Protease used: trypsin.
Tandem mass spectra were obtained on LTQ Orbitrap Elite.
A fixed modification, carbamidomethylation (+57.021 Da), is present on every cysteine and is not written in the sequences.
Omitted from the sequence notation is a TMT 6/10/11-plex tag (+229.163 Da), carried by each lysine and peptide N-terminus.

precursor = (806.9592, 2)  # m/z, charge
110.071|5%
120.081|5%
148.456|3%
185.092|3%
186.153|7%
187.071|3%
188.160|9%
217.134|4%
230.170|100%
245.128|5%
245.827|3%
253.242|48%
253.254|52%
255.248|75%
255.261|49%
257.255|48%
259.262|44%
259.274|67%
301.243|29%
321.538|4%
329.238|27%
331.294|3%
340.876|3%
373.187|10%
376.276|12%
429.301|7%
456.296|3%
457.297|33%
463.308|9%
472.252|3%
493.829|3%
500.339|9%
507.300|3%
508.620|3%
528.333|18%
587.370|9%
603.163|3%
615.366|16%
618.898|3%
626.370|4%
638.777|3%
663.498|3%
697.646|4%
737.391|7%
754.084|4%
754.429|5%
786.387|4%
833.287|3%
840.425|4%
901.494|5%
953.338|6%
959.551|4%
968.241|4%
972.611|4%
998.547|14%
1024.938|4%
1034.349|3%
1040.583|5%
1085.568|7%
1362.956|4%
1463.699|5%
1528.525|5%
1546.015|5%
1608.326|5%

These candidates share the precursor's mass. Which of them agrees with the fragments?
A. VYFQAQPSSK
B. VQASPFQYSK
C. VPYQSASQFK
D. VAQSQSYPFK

B, namely VQASPFQYSK.

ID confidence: 99%
Labelled peaks:
y1 376.276
y2 463.308
y3 626.370
y4 754.429
y5 901.494
y6 998.547
b1 329.238
b2 457.297
b3 528.333
b4 615.366
a1 301.243
a2 429.301
a3 500.339
a4 587.370
int PFQ 373.187
imm. F 120.081
cleaved tag 230.170